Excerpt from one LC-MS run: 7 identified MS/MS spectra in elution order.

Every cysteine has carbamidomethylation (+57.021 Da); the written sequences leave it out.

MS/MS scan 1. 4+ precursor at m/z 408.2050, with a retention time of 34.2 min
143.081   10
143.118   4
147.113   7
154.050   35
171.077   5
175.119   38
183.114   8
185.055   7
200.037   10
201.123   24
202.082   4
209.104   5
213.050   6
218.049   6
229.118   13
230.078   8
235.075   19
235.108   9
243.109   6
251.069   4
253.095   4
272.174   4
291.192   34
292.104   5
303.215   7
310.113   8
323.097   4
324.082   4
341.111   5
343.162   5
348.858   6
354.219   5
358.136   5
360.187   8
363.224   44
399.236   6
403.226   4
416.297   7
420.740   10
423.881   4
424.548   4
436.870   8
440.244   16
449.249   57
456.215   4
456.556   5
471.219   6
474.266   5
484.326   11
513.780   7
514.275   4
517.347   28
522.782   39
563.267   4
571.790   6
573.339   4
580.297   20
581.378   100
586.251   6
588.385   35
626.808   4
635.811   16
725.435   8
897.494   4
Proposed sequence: LDNQDFGDHATLKR (very high, 99%)
Calculated mass: 1628.7907 Da | Species: Mus musculus
Ions assigned: y1+ (175.119), y2+ (303.215), y3+ (416.297), y4+ (517.347), y5+ (588.385), y6+ (725.435), y6++ (363.224), y7++ (420.740), y8+ (897.494), y8++ (449.249), y9++ (522.782), y9+++ (348.858), y10++ (580.297), b2+ (229.118), b3+ (343.162), b4+ (471.219), b5+ (586.251), y6-H2O++ (354.219), y8-H2O++ (440.244), y9-H2O++ (513.780), y9-NH3++ (514.275), y10-NH3++ (571.790), y11-NH3++ (635.811), a2+ (201.123), DN-CO internal (202.082), HA internal (209.104), DN internal (230.078), NQ internal (243.109), DH internal (253.095), GDH internal (310.113), DNQ internal (358.136)

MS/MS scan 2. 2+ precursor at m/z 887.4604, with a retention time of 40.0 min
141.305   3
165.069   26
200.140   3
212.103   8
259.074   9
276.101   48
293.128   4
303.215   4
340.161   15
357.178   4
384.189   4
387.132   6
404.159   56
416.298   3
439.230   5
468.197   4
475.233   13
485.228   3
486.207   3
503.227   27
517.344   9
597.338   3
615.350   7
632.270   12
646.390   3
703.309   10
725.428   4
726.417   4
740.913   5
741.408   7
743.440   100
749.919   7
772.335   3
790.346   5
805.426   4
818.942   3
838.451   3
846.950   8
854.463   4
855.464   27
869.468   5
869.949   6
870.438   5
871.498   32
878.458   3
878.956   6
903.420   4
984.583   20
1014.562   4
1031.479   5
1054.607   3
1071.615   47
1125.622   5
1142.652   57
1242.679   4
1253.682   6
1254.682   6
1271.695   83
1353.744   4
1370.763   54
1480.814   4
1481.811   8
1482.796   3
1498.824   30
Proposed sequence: M[+15.9949]QQVEASLQPETLRK (very high, 99%)
Calculated mass: 1772.9091 Da
Ions assigned: y2+ (303.215), y3+ (416.298), y4+ (517.344), y5+ (646.390), y6+ (743.440), y7+ (871.498), y8+ (984.583), y9+ (1071.615), y10+ (1142.652), y11+ (1271.695), y12+ (1370.763), y13+ (1498.824), y13++ (749.919), b2+ (276.101), b3+ (404.159), b4+ (503.227), b5+ (632.270), b6+ (703.309), b7+ (790.346), b8+ (903.420), b9+ (1031.479), y6-H2O+ (725.428), y6-NH3+ (726.417), y10-NH3+ (1125.622), y11-H2O+ (1253.682), y12-NH3+ (1353.744), y13-H2O+ (1480.814), y13-H2O++ (740.913), y14-NH3++ (805.426), b2-CH4SO+ (212.103), b2-NH3+ (259.074), b3-CH4SO+ (340.161), b3-NH3+ (387.132), b4-CH4SO+ (439.230), b7-H2O+ (772.335), a4+ (475.233), precursor-CH4SO++ (855.464), precursor-H2O++ (878.458), precursor-NH3++ (878.956), QVE internal (357.178), PETLR internal (597.338), y13-H2O++ isotope (741.408), y11-H2O+ isotope (1254.682)

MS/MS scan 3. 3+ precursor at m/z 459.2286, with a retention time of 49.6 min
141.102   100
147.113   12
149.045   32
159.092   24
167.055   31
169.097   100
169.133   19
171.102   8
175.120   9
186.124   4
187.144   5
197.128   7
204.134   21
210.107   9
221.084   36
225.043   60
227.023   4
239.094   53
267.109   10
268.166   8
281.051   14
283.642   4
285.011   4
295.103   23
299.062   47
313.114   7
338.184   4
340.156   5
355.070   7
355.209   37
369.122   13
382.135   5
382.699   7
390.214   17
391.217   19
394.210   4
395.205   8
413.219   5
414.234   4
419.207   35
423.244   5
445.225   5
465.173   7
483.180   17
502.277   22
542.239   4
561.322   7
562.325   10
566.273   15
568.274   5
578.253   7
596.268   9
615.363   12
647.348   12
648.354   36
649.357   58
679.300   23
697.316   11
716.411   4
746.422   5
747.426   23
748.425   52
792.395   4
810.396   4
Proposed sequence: HEDTLTLFPM[+15.9949]R (high, 90%)
Calculated mass: 1374.6602 Da | Species: Mus musculus
Ions assigned: y1+ (175.120), y3+ (419.207), y3++ (210.107), y4+ (566.273), y4++ (283.642), b2+ (267.109), b3+ (382.135), b4+ (483.180), b5+ (596.268), b6+ (697.316), b7+ (810.396), y3-CH4SO+ (355.209), y4-CH4SO+ (502.277), y5-CH4SO+ (615.363), y6-CH4SO+ (716.411), b4-H2O+ (465.173), b5-H2O+ (578.253), b6-H2O+ (679.300), b6-H2O++ (340.156), b7-H2O+ (792.395), a5+ (568.274)

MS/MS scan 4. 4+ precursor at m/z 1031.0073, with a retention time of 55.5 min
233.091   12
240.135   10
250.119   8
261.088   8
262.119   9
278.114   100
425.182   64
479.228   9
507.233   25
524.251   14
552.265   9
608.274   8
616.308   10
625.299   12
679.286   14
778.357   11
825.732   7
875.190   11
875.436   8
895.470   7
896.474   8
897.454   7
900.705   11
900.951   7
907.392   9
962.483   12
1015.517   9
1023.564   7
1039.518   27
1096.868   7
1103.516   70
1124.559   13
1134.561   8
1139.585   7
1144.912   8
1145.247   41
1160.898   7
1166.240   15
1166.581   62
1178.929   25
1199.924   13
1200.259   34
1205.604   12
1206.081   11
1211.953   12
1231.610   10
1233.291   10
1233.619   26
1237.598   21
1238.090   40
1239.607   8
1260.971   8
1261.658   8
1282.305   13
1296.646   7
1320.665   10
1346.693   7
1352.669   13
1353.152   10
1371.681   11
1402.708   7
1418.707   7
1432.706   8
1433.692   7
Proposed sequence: YNFVTPLTHM[+15.9949]VVTKPEGQEQFQVAEKPVEVGDGM[+15.9949]QR (high, 90%)
Calculated mass: 4120.0034 Da | Species: Mus musculus
Ions assigned: y4+ (507.233), y6+ (679.286), y7+ (778.357), y8+ (907.392), y10+ (1103.516), y10++ (552.265), y11+ (1231.610), y11++ (616.308), y20++ (1124.559), y22++ (1237.598), y31+++ (1166.240), y32+++ (1199.924), b2+ (278.114), b3+ (425.182), b4+ (524.251), b5+ (625.299), b12+ (1418.707), b23+++ (897.454), b32+++ (1205.604), y10-CH4SO+ (1039.518), b2-NH3+ (261.088), b5-NH3+ (608.274), a2+ (250.119), NF internal (262.119), y32+++ isotope (1200.259), y22++ isotope (1238.090)

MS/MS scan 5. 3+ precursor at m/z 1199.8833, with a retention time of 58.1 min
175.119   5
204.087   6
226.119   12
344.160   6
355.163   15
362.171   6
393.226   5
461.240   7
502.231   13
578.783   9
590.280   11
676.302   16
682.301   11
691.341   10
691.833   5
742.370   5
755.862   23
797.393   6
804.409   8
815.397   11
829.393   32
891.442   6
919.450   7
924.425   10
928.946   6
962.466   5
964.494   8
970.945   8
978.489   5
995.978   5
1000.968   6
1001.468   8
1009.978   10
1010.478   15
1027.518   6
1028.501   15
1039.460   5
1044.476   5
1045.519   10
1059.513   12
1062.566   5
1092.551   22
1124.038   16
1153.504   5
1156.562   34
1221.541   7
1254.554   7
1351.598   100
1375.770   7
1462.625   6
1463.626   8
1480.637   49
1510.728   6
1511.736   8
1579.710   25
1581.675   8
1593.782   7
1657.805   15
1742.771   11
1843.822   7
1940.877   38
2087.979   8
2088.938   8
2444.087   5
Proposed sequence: KLCM[+15.9949]AALSHQPQEFPTYVEPTNDEICEAFR (very high, 99%)
Calculated mass: 3596.6374 Da | Species: Mus musculus
Ions assigned: y1+ (175.119), y3+ (393.226), y5+ (682.301), y7+ (924.425), y8+ (1039.460), y9+ (1153.504), y10+ (1254.554), y11+ (1351.598), y11++ (676.302), y12+ (1480.637), y13+ (1579.710), y14+ (1742.771), y15+ (1843.822), y16+ (1940.877), y16++ (970.945), y17++ (1044.476), y20++ (1221.541), b7+ (804.409), b8+ (891.442), b9+ (1028.501), b10+ (1156.562), b10++ (578.783), b12++ (691.341), b13+ (1510.728), b13++ (755.862), b14+ (1657.805), b14++ (829.393), b17++ (1009.978), b18++ (1059.513), b19++ (1124.038), y12-H2O+ (1462.625), y12-NH3+ (1463.626), b14-CH4SO+ (1593.782), b16-H2O++ (919.450), b17-H2O++ (1000.968), b17-NH3++ (1001.468), QP internal (226.119), PTY-H2O internal (344.160), PQE internal (355.163), PTY internal (362.171), PTYV internal (461.240), PQEF internal (502.231), PTYVE internal (590.280), b17++ isotope (1010.478), b13+ isotope (1511.736)

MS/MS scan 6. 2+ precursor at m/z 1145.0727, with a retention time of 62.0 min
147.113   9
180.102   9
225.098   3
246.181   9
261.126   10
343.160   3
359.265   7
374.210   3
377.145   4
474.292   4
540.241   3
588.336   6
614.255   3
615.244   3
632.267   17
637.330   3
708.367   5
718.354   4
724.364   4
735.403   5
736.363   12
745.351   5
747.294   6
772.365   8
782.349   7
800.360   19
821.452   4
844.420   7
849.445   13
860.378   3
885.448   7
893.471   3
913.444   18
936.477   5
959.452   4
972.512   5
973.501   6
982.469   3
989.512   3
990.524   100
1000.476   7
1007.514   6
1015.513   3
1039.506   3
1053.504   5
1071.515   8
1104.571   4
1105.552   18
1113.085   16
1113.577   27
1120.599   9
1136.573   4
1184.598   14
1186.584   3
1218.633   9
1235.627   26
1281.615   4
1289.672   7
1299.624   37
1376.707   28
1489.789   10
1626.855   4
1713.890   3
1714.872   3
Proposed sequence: LM[+15.9949]LSDSHISAIDPGTFNDLVK (very high, 99%)
Calculated mass: 2288.1358 Da | Species: Mus musculus
Ions assigned: y1+ (147.113), y2+ (246.181), y3+ (359.265), y4+ (474.292), y5+ (588.336), y6+ (735.403), y8+ (893.471), y9+ (990.524), y10+ (1105.552), y11+ (1218.633), y12+ (1289.672), y13+ (1376.707), y14+ (1489.789), y15+ (1626.855), y16+ (1713.890), b2+ (261.126), b3+ (374.210), b7+ (800.360), b8+ (913.444), b9+ (1000.476), b10+ (1071.515), b11+ (1184.598), b12+ (1299.624), y9-H2O+ (972.512), y9-NH3+ (973.501), b7-CH4SO+ (736.363), b7-H2O+ (782.349), b8-CH4SO+ (849.445), b9-CH4SO+ (936.477), b9-H2O+ (982.469), b10-CH4SO+ (1007.514), b10-H2O+ (1053.504), b11-CH4SO+ (1120.599), b12-CH4SO+ (1235.627), b12-H2O+ (1281.615), b14-H2O++ (718.354), a7+ (772.365), a8+ (885.448), SH internal (225.098), NDL internal (343.160), FND internal (377.145), PGTFND internal (632.267)

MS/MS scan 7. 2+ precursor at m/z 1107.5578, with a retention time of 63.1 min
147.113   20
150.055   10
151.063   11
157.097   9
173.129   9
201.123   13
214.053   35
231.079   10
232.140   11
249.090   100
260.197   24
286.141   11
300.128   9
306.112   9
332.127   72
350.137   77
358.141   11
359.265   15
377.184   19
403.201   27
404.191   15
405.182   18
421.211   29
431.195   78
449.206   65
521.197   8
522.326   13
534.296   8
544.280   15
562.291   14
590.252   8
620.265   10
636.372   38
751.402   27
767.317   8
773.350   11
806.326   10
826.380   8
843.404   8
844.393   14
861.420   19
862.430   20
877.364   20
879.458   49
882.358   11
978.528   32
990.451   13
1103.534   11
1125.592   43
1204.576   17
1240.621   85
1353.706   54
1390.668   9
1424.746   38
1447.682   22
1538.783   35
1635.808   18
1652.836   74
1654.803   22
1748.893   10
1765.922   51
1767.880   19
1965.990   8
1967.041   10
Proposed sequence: TM[+15.9949]TVINNAIDFVQDNYVLK (very high, 99%)
Calculated mass: 2213.1038 Da | Species: Mus musculus
Ions assigned: y1+ (147.113), y2+ (260.197), y3+ (359.265), y4+ (522.326), y5+ (636.372), y6+ (751.402), y7+ (879.458), y8+ (978.528), y9+ (1125.592), y10+ (1240.621), y11+ (1353.706), y12+ (1424.746), y13+ (1538.783), y14+ (1652.836), y15+ (1765.922), b2+ (249.090), b3+ (350.137), b4+ (449.206), b5+ (562.291), b8+ (861.420), y7-NH3+ (862.430), y14-NH3+ (1635.808), y15-NH3+ (1748.893), b2-H2O+ (231.079), b3-CH4SO+ (286.141), b3-H2O+ (332.127), b4-H2O+ (431.195), b5-H2O+ (544.280), b7-NH3+ (773.350), b8-H2O+ (843.404), b8-NH3+ (844.393), a4+ (421.211), a5+ (534.296), TV-CO internal (173.129), TV internal (201.123), NNA internal (300.128), NYV internal (377.184), QDNY internal (521.197)

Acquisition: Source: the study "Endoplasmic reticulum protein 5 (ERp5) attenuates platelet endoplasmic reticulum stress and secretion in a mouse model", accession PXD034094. Sample origin: Mus musculus. Conditions of this sample: genotype: wild type; material: platelet releasate; treatment: thrombin 0.5 U/ml; time: 5 min; sex: male. Proteins were proteolysed with trypsin. Setup: Q Exactive HF, HCD.